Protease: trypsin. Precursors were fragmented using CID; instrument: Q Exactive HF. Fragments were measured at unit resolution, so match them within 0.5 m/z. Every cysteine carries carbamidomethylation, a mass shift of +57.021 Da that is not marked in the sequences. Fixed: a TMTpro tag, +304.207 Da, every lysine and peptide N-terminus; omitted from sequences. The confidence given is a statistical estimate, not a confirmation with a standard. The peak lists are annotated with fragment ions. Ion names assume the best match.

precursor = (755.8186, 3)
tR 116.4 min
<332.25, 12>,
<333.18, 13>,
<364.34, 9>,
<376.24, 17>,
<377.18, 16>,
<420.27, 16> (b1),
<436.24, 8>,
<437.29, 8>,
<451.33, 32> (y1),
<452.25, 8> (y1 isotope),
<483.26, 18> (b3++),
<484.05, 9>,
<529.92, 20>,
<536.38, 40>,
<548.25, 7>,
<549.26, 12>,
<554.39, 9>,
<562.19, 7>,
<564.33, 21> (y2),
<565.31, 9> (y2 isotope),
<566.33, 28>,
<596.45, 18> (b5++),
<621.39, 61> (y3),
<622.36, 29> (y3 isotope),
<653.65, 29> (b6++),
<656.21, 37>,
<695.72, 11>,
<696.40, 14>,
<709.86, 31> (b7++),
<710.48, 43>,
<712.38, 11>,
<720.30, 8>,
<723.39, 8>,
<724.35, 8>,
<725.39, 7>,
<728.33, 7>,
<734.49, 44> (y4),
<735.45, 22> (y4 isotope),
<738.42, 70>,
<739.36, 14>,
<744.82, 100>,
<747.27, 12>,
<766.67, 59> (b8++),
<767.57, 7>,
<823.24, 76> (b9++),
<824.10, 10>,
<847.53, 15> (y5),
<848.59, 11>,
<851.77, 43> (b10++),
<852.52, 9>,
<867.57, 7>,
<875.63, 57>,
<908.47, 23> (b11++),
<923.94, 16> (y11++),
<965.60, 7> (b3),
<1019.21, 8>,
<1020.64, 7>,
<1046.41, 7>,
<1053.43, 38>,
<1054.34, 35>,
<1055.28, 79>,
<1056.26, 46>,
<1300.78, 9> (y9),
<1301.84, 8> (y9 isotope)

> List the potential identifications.
DIKPENLLLGLK
ID confidence: confident, 99%

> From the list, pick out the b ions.
b1, b3, b5, b6, b7, b8, b9, b10 and b11.